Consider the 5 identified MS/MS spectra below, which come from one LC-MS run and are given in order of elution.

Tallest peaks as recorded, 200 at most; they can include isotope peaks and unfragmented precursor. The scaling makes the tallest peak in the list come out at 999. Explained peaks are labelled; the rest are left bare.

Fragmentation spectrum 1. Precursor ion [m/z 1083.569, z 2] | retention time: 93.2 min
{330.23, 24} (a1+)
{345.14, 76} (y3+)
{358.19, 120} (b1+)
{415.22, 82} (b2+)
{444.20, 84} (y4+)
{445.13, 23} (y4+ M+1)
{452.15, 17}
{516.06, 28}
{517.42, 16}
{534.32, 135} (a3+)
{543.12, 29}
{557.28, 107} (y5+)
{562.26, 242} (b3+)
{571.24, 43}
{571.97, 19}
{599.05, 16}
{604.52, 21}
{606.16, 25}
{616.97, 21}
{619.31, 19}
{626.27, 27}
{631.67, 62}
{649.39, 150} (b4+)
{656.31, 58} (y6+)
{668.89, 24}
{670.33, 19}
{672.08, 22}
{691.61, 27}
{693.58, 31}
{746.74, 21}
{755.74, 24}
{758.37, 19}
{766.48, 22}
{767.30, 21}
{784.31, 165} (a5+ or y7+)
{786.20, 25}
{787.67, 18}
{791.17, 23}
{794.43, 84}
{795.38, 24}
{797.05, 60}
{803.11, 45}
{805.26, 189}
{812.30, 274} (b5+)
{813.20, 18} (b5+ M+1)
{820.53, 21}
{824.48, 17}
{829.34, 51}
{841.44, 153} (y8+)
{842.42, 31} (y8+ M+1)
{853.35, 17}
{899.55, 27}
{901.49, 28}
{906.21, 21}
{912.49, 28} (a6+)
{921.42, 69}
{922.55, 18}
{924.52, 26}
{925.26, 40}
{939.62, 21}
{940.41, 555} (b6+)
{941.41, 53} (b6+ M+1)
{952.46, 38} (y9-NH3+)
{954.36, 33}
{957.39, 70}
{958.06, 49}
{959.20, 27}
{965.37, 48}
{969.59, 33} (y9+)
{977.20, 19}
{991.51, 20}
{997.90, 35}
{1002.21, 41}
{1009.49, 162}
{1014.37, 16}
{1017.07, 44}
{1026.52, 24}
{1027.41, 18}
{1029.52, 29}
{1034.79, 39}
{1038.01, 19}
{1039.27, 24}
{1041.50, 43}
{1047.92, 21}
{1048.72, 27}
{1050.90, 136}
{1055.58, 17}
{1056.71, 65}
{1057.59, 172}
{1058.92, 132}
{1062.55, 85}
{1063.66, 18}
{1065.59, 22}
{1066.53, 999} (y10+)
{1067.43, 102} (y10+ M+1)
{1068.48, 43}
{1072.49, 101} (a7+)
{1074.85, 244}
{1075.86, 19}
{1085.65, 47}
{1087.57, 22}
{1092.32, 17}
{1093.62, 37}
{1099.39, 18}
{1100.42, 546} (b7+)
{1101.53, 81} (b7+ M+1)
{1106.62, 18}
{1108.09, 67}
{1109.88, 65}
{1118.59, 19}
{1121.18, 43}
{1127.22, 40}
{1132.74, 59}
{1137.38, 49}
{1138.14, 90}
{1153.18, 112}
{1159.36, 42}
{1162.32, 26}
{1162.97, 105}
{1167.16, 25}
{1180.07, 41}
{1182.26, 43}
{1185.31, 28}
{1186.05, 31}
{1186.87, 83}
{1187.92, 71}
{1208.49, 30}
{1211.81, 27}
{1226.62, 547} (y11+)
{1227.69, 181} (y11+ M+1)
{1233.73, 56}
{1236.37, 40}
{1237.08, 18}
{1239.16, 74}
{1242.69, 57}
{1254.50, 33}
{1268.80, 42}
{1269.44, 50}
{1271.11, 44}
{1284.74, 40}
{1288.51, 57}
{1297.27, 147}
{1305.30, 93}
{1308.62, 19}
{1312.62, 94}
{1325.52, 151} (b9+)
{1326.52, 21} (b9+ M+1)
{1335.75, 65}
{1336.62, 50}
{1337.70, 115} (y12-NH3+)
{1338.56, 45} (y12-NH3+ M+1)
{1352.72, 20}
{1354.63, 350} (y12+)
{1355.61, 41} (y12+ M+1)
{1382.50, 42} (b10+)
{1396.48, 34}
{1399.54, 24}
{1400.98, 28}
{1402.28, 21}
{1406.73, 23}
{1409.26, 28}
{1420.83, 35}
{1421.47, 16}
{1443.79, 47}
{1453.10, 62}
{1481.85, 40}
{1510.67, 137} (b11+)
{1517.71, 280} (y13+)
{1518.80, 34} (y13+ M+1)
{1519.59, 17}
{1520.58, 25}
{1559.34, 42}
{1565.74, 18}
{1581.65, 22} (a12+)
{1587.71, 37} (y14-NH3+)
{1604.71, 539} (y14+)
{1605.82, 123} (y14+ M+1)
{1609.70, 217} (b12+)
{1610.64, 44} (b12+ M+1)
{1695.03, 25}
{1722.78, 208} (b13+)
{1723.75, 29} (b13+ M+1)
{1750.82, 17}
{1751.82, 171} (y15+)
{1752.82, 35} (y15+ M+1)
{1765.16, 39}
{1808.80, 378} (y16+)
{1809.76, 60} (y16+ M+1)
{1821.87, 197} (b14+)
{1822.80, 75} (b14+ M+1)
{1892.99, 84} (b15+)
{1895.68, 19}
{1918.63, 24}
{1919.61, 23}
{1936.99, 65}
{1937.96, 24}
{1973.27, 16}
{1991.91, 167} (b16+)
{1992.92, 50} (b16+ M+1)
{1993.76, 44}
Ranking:
1. (tmt)-QGFSYQC(cam)PQGQVIVAVR: 0.99
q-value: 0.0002 | Species: Homo sapiens | Observed mass: 2165.123 Da

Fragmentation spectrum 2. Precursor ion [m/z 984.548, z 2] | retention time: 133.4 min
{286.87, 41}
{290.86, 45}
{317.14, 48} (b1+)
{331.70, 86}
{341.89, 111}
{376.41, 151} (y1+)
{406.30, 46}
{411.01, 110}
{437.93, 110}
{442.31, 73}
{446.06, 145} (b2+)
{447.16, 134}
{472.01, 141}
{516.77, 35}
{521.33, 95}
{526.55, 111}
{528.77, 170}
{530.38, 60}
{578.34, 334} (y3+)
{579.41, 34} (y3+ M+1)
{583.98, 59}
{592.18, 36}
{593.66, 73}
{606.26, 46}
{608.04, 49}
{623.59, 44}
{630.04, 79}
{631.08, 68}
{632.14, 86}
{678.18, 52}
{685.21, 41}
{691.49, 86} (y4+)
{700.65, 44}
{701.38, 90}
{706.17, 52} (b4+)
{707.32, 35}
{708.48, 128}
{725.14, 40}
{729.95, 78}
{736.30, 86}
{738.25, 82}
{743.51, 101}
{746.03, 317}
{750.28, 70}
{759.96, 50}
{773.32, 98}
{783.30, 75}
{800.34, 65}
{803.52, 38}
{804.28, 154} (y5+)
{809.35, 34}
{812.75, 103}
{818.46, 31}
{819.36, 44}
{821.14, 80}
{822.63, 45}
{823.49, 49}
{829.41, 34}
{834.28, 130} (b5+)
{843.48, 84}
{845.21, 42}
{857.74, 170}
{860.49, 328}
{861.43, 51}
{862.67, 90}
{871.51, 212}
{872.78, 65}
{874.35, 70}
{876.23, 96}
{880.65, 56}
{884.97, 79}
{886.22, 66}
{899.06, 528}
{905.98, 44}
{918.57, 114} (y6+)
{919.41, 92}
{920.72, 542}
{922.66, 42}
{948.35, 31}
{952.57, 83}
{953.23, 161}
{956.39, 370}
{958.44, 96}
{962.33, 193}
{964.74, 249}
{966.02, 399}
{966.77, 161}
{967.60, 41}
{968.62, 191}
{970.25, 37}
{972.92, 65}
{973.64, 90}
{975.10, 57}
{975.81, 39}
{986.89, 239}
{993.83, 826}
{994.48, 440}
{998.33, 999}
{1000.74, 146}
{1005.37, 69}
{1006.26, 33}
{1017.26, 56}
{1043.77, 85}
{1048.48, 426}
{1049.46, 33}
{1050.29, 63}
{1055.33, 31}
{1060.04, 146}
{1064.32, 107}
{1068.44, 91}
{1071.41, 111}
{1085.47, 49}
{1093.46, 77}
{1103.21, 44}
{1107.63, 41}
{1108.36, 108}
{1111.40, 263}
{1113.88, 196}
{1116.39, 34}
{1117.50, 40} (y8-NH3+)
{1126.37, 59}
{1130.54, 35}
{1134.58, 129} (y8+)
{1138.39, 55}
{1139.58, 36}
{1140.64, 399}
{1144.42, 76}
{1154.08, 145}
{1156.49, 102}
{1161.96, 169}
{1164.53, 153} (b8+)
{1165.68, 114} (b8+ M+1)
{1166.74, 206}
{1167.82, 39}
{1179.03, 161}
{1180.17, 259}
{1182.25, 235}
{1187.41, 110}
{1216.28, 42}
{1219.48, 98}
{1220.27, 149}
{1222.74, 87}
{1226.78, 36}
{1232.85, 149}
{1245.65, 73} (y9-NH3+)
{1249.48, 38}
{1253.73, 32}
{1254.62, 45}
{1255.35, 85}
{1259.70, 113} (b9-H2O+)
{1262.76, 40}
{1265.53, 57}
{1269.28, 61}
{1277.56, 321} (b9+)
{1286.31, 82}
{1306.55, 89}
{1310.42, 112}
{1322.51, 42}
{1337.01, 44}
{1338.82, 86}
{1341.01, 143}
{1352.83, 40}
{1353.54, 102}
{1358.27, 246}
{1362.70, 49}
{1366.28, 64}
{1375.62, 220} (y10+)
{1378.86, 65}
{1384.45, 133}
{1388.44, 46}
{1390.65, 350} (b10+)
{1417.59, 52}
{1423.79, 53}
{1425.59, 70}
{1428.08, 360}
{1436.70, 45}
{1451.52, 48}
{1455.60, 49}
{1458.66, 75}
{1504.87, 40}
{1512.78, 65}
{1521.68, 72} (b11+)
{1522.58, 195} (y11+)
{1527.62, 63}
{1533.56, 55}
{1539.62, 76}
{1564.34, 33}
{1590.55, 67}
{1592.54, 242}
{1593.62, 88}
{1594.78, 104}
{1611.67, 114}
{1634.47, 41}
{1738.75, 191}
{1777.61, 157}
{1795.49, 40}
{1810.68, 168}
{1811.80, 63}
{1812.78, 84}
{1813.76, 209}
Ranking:
1. (tmt)-SEFLQESNLIMAK(tmt): 0.90
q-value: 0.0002 | Species: Homo sapiens | Observed mass: 1967.081 Da

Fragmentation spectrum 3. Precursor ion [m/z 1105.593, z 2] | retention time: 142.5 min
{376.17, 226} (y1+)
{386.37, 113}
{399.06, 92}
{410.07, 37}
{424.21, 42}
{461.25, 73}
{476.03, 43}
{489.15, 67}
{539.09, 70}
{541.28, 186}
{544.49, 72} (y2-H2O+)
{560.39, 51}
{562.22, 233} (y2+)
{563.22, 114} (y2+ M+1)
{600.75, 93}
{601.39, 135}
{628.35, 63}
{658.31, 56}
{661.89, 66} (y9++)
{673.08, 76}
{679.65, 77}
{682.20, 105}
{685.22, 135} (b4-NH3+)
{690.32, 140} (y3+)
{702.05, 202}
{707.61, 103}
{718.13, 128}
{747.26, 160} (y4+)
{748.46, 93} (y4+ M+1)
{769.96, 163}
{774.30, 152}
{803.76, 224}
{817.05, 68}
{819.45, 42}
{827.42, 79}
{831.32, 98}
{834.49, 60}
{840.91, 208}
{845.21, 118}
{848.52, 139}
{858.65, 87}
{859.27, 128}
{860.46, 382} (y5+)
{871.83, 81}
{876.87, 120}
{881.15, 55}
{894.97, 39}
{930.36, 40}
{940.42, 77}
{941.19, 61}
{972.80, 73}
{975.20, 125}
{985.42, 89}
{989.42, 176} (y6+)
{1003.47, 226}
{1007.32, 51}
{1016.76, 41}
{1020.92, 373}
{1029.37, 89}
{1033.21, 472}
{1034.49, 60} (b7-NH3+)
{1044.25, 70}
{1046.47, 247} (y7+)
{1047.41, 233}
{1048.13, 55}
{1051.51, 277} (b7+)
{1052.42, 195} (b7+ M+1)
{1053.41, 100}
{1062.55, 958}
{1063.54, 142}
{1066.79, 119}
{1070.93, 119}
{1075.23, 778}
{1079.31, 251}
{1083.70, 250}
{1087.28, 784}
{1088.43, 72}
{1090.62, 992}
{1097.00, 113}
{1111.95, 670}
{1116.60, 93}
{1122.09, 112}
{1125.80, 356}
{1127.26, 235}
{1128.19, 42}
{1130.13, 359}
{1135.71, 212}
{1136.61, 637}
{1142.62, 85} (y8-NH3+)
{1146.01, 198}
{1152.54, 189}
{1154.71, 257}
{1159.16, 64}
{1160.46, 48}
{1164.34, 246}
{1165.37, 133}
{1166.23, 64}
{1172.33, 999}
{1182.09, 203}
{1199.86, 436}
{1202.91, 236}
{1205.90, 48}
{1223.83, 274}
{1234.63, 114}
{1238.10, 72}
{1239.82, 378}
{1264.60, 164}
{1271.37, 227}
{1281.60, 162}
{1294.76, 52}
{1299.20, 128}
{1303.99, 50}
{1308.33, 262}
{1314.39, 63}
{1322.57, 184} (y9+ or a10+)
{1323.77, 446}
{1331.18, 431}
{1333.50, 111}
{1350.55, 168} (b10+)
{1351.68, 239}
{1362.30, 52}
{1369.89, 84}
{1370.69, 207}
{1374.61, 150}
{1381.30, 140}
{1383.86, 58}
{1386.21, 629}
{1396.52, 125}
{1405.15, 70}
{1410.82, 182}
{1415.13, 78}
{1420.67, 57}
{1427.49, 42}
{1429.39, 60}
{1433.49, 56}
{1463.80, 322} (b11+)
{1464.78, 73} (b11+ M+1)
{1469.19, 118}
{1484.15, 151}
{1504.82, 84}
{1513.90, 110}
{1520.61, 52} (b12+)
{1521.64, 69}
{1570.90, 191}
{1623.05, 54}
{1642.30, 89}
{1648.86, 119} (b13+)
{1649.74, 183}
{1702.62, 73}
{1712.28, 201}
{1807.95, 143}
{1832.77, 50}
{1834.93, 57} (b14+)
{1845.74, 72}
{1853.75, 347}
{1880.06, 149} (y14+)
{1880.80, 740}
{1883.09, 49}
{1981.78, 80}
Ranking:
1. (tmt)-TPNC(cam)VSYLGELGQWK(tmt): 0.90
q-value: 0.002 | Species: Homo sapiens | Observed mass: 2209.171 Da

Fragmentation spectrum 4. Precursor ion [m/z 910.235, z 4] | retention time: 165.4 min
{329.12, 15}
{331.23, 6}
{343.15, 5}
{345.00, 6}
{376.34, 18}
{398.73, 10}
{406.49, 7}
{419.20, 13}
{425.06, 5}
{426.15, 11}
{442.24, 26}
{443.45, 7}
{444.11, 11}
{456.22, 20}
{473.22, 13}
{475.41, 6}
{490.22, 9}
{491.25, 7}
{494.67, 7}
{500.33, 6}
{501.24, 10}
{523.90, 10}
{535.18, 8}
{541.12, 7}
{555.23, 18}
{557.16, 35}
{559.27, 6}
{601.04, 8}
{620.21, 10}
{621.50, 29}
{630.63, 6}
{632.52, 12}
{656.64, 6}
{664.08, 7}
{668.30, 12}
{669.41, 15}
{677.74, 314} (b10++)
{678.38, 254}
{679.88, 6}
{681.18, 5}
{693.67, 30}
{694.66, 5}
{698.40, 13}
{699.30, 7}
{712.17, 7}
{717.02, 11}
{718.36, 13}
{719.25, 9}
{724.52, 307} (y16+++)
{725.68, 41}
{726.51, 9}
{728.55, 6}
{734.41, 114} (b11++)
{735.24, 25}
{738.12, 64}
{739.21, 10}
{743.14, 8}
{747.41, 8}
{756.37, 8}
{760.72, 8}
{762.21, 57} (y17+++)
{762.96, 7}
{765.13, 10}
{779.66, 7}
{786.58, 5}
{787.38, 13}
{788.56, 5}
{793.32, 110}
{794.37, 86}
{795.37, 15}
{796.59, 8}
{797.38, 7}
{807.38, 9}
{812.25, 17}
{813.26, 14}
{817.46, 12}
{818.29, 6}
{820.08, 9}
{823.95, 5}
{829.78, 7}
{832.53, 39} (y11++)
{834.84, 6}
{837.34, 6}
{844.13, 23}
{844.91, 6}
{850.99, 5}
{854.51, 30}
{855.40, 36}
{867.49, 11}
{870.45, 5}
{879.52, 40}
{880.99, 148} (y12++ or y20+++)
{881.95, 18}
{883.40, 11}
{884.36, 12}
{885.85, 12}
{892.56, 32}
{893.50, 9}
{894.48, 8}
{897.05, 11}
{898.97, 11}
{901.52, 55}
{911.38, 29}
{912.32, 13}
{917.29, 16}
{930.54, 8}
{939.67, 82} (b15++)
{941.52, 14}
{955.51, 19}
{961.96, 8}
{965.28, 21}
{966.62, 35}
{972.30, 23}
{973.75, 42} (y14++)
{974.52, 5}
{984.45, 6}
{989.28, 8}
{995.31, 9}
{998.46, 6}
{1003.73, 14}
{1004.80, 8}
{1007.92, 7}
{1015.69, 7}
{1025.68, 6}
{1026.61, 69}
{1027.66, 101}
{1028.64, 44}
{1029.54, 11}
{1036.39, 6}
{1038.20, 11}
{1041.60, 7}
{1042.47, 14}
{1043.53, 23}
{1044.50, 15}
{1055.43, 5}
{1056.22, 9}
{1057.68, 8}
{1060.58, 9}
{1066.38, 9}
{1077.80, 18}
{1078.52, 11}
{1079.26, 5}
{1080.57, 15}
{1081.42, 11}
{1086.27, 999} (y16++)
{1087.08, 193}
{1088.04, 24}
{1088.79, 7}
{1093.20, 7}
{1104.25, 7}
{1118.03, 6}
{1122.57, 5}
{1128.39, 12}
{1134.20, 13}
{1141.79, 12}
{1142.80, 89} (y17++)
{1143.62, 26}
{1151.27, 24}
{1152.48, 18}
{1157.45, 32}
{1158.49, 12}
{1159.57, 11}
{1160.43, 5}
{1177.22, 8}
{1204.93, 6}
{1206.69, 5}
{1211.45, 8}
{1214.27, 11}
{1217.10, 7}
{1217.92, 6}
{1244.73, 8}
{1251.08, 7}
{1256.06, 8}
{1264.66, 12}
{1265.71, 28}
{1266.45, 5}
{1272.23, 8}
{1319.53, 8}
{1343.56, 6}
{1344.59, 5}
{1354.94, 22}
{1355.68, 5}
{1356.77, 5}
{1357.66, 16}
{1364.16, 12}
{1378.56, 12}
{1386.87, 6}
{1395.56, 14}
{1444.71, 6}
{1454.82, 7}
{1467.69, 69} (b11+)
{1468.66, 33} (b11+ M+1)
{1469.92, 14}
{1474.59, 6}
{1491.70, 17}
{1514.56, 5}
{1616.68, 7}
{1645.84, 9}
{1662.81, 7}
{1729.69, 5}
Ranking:
1. (tmt)-DQPQNVSENLLPQNAPNYWYLQGLIHK(tmt): 0.90
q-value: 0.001 | Species: Homo sapiens | Observed mass: 3636.911 Da

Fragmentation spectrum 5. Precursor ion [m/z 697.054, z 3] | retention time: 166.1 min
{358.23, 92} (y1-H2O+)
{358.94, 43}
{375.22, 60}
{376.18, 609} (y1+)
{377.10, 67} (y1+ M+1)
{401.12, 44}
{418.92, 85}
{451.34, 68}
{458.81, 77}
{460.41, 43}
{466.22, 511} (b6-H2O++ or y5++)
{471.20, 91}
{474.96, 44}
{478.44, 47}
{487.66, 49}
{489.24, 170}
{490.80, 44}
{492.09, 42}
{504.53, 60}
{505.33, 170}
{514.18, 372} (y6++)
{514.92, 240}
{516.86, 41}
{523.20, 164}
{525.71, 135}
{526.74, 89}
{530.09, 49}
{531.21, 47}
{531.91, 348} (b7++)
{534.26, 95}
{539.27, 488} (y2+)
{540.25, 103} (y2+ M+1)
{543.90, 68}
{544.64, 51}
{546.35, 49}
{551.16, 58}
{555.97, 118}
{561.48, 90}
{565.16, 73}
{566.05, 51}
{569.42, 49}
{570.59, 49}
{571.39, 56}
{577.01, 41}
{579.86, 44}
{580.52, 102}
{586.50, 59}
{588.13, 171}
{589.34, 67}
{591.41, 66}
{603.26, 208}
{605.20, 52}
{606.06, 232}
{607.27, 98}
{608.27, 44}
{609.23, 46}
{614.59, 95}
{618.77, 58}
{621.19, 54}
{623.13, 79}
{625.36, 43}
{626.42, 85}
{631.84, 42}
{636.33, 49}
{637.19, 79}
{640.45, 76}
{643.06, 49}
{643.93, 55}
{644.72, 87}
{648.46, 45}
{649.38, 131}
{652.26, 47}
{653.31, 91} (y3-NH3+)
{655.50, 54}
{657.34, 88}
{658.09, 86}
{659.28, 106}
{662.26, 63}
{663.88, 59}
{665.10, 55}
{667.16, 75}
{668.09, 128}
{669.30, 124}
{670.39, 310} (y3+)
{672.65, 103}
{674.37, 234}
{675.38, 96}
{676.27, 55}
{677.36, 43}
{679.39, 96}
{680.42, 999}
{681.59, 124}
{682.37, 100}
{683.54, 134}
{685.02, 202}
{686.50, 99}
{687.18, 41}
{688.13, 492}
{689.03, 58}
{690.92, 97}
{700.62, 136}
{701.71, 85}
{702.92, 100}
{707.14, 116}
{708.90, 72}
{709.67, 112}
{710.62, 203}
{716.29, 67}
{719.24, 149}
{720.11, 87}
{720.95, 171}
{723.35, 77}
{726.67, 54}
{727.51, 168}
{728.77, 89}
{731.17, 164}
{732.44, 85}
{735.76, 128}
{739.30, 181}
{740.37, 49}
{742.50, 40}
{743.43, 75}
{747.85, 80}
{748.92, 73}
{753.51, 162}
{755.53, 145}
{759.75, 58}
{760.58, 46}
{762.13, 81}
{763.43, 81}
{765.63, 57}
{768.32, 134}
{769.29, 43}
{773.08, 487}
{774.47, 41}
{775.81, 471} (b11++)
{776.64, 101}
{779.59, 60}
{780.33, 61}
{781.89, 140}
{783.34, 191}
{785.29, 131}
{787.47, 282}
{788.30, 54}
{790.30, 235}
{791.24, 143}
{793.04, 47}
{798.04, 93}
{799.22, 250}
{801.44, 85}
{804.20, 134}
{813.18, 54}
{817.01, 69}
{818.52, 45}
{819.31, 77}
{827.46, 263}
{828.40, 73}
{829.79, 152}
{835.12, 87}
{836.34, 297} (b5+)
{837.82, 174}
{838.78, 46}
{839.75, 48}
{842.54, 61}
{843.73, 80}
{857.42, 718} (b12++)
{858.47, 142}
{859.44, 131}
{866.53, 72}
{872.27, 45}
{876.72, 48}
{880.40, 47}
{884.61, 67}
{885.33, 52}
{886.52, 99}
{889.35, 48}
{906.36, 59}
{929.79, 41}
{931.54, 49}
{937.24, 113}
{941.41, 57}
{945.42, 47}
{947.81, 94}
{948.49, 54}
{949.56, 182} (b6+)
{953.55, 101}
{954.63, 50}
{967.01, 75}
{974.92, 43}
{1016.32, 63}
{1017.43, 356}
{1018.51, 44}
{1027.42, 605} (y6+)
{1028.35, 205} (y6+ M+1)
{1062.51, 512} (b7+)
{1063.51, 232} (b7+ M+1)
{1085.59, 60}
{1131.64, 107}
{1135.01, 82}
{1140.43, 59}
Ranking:
1. (tmt)-YQTITILPMEMYK(tmt): 0.99
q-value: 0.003 | Species: Homo sapiens | Observed mass: 2088.140 Da

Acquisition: The specimen is from Homo sapiens. Proteins were digested with trypsin. Spectra from Orbitrap Fusion, fragmentation method CID. Fragment m/z values are accurate only to about 0.5.